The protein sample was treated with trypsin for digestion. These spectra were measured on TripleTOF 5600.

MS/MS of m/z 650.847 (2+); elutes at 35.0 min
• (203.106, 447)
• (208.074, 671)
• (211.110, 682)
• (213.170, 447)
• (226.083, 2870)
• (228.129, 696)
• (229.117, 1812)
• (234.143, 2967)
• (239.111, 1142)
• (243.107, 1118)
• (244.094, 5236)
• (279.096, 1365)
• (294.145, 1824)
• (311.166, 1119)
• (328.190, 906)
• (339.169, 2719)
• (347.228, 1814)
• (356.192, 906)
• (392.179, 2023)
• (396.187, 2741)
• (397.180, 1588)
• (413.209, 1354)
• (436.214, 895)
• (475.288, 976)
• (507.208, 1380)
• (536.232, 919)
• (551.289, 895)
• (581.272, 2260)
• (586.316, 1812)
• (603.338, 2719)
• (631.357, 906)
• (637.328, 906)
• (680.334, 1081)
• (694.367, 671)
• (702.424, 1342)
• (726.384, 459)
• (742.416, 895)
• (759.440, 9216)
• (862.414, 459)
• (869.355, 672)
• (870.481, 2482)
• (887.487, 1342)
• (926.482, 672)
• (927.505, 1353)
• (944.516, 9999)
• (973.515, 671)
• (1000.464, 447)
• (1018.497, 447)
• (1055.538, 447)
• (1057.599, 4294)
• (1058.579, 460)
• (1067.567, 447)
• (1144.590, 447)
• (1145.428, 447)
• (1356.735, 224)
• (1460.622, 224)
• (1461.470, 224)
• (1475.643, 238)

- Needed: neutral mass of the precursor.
  By the relation M = (m/z − 1.00728) × 2, M is 1299.679 Da.

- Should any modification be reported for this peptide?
  None to report.

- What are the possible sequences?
  ENLGQGVQQISK
Certainty: 0.99
Other contenders: none in contention

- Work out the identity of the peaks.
  b2-H2O	226.083
y2	234.143
int. GQG	243.107
b2	244.094
b3-H2O	339.169
y3	347.228
int. VQQ	356.192
b4-H2O	396.187
y4	475.288
b6-H2O	581.272
y11²⁺	586.316
y5	603.338
b7-H2O	680.334
y6	702.424
y7-NH3	742.416
y7	759.440
y8-NH3	870.481
y8	887.487
y9-NH3	927.505
y9	944.516
y10	1057.599
b10	1067.567